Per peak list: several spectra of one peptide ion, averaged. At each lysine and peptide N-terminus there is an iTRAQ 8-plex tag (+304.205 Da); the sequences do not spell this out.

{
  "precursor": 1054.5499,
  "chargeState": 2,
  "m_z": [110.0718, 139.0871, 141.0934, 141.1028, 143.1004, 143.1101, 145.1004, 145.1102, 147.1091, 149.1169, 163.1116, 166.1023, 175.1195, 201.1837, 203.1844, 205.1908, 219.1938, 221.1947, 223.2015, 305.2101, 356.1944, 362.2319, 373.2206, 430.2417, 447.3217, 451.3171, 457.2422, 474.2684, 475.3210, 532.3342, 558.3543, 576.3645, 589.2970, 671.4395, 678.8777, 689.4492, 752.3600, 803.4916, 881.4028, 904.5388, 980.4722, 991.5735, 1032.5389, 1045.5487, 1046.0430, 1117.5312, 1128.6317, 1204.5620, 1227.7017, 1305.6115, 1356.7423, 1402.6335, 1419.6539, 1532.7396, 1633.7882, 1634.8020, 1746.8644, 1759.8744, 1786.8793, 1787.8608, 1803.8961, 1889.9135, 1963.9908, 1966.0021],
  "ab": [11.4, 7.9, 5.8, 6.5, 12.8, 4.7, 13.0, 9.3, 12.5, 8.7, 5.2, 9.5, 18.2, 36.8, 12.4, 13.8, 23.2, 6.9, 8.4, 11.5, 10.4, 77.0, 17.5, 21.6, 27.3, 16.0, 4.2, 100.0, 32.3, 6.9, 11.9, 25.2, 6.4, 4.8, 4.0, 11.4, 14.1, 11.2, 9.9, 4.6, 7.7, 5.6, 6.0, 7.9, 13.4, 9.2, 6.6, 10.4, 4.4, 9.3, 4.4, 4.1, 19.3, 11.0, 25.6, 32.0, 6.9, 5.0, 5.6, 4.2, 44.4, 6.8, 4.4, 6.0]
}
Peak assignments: {"y1+ +R": 175.1195, "y3+ +PT": 373.2206, "y4+ +T": 474.2684, "y5+ +D": 589.2970, "y6+ +Y": 752.3600, "y7+ +E": 881.4028, "y8+ +V": 980.4722, "y9+ +H": 1117.5312, "y10+ +S": 1204.5620, "y11+ +T": 1305.6115, "y12+ +N": 1419.6539, "y13+ +I": 1532.7396, "y14+ +T": 1633.7882, "y15+ +I": 1746.8644, "b1+ +G": 362.2319, "b2+ +I": 475.3210, "b3+ +T": 576.3645, "b4+ +I": 689.4492, "b5+ +N": 803.4916, "b6+ +T": 904.5388, "b7+ +S": 991.5735, "b8+ +H": 1128.6317, "b9+ +V": 1227.7017, "b10+ +E": 1356.7423, "b10++": 678.8777, "y3-NH3+": 356.1944, "y4-NH3+": 457.2422, "y12-NH3+": 1402.6335, "b3-H2O+": 558.3543, "b4-H2O+": 671.4395, "a2+": 447.3217, "precursor-H2O++": 1045.5487, "precursor-NH3++": 1046.0430, "H immonium": 110.0718, "whole tag": 305.2101, "y14+ isotope": 1634.8020}
Proposed sequence: GITINTSHVEYDTPTR
Probability: 0.99
Elemental formula: C84[13C]7H146N25[15N]O31
Monoisotopic mass: 2107.0853 Da
Explained intensity: 65%
Order taken from the database: P14-T15

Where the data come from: Sample: Escherichia coli. Fragmentation type: HCD.